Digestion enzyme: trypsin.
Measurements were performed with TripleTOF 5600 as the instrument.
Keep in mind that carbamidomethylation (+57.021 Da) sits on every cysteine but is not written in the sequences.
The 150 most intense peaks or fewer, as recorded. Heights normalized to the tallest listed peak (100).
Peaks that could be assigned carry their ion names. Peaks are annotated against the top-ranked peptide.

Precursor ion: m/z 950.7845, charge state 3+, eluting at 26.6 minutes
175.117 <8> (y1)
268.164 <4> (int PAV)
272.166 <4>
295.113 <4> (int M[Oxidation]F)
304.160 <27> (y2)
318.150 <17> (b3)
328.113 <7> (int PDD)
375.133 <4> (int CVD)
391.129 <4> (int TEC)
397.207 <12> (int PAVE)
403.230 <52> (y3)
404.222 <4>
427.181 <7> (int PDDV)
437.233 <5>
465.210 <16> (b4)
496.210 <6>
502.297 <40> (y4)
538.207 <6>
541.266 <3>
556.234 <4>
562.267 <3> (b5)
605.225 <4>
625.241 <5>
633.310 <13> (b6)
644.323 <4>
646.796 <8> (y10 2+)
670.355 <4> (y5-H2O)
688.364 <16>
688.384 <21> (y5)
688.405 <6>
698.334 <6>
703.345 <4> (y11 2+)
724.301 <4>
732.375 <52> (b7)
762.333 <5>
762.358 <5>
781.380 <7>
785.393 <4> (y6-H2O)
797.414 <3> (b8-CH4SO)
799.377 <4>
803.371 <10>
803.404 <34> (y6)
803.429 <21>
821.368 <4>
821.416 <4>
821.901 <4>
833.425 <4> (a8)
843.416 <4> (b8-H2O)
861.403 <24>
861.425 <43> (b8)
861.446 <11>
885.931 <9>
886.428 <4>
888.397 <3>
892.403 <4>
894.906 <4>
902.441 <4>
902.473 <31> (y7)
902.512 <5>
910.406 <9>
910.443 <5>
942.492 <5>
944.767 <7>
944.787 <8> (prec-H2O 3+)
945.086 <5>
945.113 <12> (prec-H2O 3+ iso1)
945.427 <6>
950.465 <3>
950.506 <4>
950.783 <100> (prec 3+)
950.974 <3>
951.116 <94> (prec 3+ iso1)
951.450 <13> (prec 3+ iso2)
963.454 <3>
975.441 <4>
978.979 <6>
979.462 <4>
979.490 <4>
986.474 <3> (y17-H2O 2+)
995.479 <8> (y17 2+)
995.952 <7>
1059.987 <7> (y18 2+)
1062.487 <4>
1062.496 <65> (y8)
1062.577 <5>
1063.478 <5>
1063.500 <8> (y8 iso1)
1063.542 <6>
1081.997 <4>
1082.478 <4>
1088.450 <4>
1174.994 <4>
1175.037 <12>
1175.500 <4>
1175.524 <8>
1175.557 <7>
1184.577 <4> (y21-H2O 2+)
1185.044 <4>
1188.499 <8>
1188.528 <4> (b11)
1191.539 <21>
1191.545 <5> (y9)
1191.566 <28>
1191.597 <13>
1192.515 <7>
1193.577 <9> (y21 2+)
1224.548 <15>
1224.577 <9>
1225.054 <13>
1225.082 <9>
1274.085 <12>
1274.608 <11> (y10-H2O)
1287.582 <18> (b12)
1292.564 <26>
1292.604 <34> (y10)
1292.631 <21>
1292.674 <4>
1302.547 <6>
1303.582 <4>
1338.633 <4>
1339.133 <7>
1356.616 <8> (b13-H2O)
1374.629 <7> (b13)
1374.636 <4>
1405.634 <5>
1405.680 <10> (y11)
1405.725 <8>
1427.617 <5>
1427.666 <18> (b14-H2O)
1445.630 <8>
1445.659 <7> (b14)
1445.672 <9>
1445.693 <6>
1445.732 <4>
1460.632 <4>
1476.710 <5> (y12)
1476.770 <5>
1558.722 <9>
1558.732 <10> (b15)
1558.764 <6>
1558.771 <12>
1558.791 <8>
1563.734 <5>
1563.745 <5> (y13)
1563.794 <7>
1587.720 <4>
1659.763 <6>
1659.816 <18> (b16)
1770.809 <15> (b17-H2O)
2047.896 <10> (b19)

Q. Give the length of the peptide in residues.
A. It has 25 residues.

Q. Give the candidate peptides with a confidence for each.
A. VAM[Oxidation]FPAVEPDDVSALTECVDWVVER, probability 0.99

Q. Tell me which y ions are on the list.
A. y1, y2, y3, y4, y5, y6, y7, y8, y9, y10, y11, y12, y13, y17, y18 and y21.